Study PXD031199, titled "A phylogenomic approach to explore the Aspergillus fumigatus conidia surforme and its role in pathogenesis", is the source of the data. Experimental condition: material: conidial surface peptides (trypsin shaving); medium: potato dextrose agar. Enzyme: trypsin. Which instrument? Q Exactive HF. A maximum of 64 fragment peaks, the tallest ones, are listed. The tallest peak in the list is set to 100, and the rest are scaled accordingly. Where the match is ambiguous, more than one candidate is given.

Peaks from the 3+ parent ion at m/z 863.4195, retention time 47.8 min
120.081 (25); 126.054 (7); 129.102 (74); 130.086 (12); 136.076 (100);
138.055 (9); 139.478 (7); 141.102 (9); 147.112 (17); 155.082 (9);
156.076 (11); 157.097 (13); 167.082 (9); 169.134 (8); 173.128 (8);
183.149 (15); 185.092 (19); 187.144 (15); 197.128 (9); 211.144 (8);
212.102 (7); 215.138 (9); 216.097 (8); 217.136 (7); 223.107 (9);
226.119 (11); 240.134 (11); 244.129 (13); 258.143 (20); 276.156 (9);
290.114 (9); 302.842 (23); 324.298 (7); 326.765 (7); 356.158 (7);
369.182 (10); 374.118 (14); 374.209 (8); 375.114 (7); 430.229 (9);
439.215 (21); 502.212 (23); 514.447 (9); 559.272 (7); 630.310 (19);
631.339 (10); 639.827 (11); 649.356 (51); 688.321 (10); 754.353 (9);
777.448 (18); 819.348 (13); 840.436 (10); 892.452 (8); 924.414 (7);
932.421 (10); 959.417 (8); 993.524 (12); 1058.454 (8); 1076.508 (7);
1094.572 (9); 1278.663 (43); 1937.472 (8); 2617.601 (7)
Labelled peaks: 129.10 y1-H2O | 130.09 y1-NH3 | 136.08 imm(Y) | 147.11 y1 | 157.10 internal-PS-CO | 167.08 internal-PS-H2O | 183.15 internal-PI-CO | 185.09 internal-PS | 211.14 internal-PI | 244.13 internal-KD | 258.14 y2-H2O | 276.16 y2 | 374.12 internal-DEE | 374.21 internal-PIY | 430.23 b4 | 439.22 y3 | 502.21 internal-KDEE | 559.27 b5 | 630.31 internal-PSTTDK | 631.34 y5-H2O | 639.83 y11 2+ | 649.36 y5 | 688.32 b6 | 777.45 y6 | 819.35 b7 | 932.42 b8 | 993.52 y8 | 1076.51 b10 | 1094.57 y9 | 1278.66 y11
First choice: VSKDEEMLGSYAPSTTDKPIYEK (prob. 99%)
PTMs: none
Molecular formula: C113H178N26O41S
Matched intensity: 65%
Bonds covered: 14 of 22
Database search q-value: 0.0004
Order not fixed by the main ion series: V1-D4, G9-S10, Y11-A12, P13-S14, T16-D17, P19-I20